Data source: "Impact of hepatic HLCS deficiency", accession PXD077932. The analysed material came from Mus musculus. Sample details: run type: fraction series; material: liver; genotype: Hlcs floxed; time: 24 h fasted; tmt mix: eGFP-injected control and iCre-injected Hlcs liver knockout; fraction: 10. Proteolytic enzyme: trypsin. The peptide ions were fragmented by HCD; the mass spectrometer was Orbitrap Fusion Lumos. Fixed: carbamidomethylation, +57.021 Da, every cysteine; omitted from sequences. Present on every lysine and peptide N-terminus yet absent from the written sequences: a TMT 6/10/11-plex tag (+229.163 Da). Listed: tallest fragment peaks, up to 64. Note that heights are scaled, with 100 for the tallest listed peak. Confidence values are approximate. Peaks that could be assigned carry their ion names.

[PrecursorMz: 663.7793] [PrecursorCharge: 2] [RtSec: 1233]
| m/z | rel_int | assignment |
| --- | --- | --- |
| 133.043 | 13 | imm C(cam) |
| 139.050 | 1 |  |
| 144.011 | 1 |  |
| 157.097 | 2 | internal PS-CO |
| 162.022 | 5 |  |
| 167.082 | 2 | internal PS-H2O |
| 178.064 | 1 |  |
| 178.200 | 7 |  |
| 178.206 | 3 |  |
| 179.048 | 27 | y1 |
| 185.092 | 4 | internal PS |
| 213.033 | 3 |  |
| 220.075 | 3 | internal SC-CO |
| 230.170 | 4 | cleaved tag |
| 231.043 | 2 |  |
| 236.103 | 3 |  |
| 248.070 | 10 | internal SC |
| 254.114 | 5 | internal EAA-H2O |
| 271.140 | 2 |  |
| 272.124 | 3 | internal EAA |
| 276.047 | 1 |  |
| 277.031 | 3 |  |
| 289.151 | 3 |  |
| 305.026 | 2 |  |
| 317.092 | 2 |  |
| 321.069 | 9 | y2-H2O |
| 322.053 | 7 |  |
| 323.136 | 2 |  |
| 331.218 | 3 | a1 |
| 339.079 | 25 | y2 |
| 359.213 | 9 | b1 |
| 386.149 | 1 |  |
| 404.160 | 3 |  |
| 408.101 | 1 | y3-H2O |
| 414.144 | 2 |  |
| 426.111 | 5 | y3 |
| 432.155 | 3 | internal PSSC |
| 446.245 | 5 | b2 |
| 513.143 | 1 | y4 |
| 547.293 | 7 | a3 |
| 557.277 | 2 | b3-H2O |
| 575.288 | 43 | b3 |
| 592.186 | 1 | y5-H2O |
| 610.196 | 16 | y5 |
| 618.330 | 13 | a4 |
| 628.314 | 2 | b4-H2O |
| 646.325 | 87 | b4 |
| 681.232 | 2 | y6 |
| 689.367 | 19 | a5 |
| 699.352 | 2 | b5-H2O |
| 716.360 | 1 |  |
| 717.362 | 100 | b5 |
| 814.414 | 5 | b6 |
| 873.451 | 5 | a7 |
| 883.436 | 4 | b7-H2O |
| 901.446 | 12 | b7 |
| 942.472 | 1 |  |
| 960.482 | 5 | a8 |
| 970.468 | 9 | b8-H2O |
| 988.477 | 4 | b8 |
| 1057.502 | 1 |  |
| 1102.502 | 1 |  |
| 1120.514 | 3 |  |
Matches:
1) ESEAAPSSCC (99%)
Mods: only the fixed ones
Formula: C48[13C]4H84N13[15N]O22S2
Calculated mass: 1325.5431 Da
Mass error: +0.7 ppm
Matched intensity: 88%
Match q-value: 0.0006
Protein match: Selenoprotein P (Selenop, P70274)
Precursor neutral mass: 1325.544 Da
Specificity: one end was not made by the enzyme